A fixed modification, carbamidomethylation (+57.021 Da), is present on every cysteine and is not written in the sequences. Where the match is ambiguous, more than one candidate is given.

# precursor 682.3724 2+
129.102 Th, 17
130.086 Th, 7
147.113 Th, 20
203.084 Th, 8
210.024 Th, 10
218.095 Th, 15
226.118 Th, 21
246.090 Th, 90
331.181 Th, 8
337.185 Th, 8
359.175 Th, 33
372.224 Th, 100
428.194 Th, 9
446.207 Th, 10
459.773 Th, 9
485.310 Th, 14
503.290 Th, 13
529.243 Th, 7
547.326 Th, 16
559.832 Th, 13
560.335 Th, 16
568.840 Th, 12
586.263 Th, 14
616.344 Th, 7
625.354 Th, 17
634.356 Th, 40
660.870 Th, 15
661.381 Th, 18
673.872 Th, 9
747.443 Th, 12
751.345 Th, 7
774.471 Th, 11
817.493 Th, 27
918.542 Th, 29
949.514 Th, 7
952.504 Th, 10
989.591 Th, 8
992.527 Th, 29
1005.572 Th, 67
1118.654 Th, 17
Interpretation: [Carbamyl]-AMLSTGFKIPQK
ID confidence: probable, 85%
Runners-up: none close
Modifications: carbamylation on the N-terminus
Calculated mass: 1362.7330 Da
Precursor error: -2.0 ppm
Source protein: Carbamoyl-phosphate synthase [ammonia], mitochondrial (Cps1, Q8C196)
Species: Mus musculus
Precursor neutral mass: 1362.730 Da
Peak annotations: 129.10 is y1-H2O | 130.09 is y1-NH3 | 147.11 is y1 | 218.10 is a2 | 226.12 is internal PQ | 246.09 is b2 | 331.18 is a3 | 359.18 is b3 | 372.22 is y3 | 428.19 is b4-H2O | 446.21 is b4 | 459.77 is y8²⁺ | 485.31 is y4 | 503.29 is y9²⁺ | 529.24 is b5-H2O | 559.83 is y10²⁺ | 560.34 is y10²⁺ 13C | 586.26 is b6-H2O | 616.34 is y11-H2O²⁺ | 625.35 is y11²⁺ | 751.35 is b7 | 817.49 is y7 | 918.54 is y8 | 992.53 is b9 | 1005.57 is y9 | 1118.65 is y10

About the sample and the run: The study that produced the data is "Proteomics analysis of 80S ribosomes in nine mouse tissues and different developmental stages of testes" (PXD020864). Sample from Mus musculus. Sample conditions: material: liver; time: adult; extract: 80S ribosome (monosome) proteins. Proteins were cut into peptides with trypsin. Measured on Orbitrap Fusion Lumos (HCD).